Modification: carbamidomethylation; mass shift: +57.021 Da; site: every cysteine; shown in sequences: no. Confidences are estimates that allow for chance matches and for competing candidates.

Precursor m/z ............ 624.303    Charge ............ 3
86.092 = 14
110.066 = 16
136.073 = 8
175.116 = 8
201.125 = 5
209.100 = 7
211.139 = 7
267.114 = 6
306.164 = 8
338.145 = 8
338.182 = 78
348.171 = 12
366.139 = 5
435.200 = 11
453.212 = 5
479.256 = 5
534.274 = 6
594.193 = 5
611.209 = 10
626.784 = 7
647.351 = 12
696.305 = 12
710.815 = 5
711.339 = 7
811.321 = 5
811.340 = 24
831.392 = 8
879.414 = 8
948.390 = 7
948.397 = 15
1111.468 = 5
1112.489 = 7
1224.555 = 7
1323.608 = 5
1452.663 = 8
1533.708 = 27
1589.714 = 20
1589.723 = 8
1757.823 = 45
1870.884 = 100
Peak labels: 175.116 is y1 +R, 338.182 is y2 +Y, 453.212 is y3 +D, 696.305 is y5 +NE, 811.321 is y6 +D, 948.390 is y7 +H, 1111.468 is y8 +Y, 1224.555 is y9 +L, 1323.608 is y10 +V, 1452.663 is y11 +E, 1589.714 is y12 +H, 1757.823 is y14 +PA, 879.414 is y14++, 211.139 is b2 +IP, 647.351 is b6, 1533.708 is b13, 435.200 is y3-H2O, 201.125 is b4-H2O++, 1870.884 is prec, 267.114 is internal-HE, 306.164 is internal-PAH, 338.145 is internal-AHE, 534.274 is internal-PAHEV, 136.073 is imm(Y), 1112.489 is y8 isotope
What it could be:
#1 IPAHEVLYHDNEDYR [99%]
Modifications: none | Chemical formula: C83H119N23O27 | Calculated monoisotopic mass: 1869.8646 Da | Explained intensity: 74% | Cleavages seen: 13 of 14 | Order not fixed by the main ion series: N11-E12

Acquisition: Sampled organism(s): Schistosoma haematobium. Adult/egg ES from 72 h serum-free Basch culture, tegument by freeze/thaw/vortex, SEA by urea/SDS lysis; OFFGEL fractionation (24 fractions) or in-solution trypsin digest; C18 nanoLC, TripleTOF 5600 DDA (IDA, top 20). Conditions of this sample: run type: fraction series; strain: Egyptian strain; extract: OFFGEL fraction, trypsin digest; fraction: 6. The protease here was trypsin. Measurements were performed with TripleTOF 5600 as the instrument.